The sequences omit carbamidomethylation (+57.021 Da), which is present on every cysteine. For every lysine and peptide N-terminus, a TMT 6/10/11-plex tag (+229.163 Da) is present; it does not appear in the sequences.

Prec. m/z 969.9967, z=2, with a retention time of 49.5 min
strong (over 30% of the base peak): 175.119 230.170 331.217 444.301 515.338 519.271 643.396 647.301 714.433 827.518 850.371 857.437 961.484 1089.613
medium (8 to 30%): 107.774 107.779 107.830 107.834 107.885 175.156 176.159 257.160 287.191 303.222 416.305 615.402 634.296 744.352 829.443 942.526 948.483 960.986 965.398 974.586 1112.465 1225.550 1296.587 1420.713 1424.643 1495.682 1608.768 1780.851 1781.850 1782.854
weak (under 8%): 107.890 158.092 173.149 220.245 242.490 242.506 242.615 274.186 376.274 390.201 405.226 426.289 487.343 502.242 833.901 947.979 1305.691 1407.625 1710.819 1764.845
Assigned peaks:
* 158.092 = y1-NH3
* 175.119 = y1
* 230.170 = intact tag
* 257.160 = y2-NH3
* 274.186 = y2
* 303.222 = a1
* 331.217 = b1
* 405.226 = y3
* 416.305 = a2
* 426.289 = b2-H2O
* 444.301 = b2
* 487.343 = a3
* 502.242 = y4-NH3
* 515.338 = b3
* 519.271 = y4
* 615.402 = a4
* 634.296 = y5
* 643.396 = b4
* 714.433 = b5
* 827.518 = b6
* 850.371 = y7
* 960.986 = precursor-H2O^2
* 961.484 = precursor-NH3^2
* 965.398 = y8
* 974.586 = b7
* 1089.613 = b8
* 1112.465 = y9
* 1225.550 = y10
* 1296.587 = y11
* 1305.691 = b10
* 1407.625 = y12-NH3
* 1420.713 = b11
* 1424.643 = y12
* 1495.682 = y13
* 1608.768 = y14
Top candidate: TLAQALFDSEDNMVR (confidence 99%)
Modifications: only the fixed ones; Formula: C80[13C]4H136N21[15N]O28S; Calculated mass: 1937.9720 Da; Matched intensity: 72%; Backbone bonds with an ion: 13 of 14; From protein: Chaperone protein ClpB (clpB, A0ABX6NDD3); Position in protein: 629-643; Organism: Oceanidesulfovibrio marinus

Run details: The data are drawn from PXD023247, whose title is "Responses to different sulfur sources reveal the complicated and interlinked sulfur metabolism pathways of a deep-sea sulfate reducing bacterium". The sample analysed here came from Oceanidesulfovibrio marinus. The sample: run type: fraction series; strain: CS1; material: cells. The proteins were cleaved with trypsin. MS instrument: Q Exactive Plus | fragmentation: HCD.